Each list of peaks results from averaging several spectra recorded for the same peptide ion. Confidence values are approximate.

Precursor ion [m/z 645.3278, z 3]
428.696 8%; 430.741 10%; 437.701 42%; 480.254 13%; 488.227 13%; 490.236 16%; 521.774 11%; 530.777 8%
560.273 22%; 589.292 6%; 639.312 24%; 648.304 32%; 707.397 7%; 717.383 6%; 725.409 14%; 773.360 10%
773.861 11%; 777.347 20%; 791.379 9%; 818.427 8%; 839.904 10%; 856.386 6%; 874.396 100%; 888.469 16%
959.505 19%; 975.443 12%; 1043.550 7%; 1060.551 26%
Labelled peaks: 428.696 [y8-H2O²⁺]; 437.701 [y8²⁺]; 480.254 [b9²⁺]; 488.227 [y9²⁺]; 490.236 [y4]; 521.774 [b10-H2O²⁺]; 530.777 [b10²⁺]; 589.292 [int(PVASYA)]; 639.312 [precursor-H2O³⁺]; 648.304 [y6]; 707.397 [b7-H2O]; 725.409 [b7]; 773.360 [y15-H2O²⁺]; 773.861 [y15-H2O²⁺+i]; 777.347 [y7]; 856.386 [y8-H2O]; 874.396 [y8]; 888.469 [b8]; 959.505 [b9]; 975.443 [y9]; 1060.551 [b10]
Leading candidate: LEKPVASYATPEGTPMSR
Assignment confidence: high, 90%
Other contenders: none
Modified residues: none | Molecular formula: C84H136N22O28S | Calculated mass: 1932.9615 Da | Order not shown by the fragments: L1-S7, G13-T14, P15-R18

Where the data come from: Organism: Zea mays. Fragmentation = CID.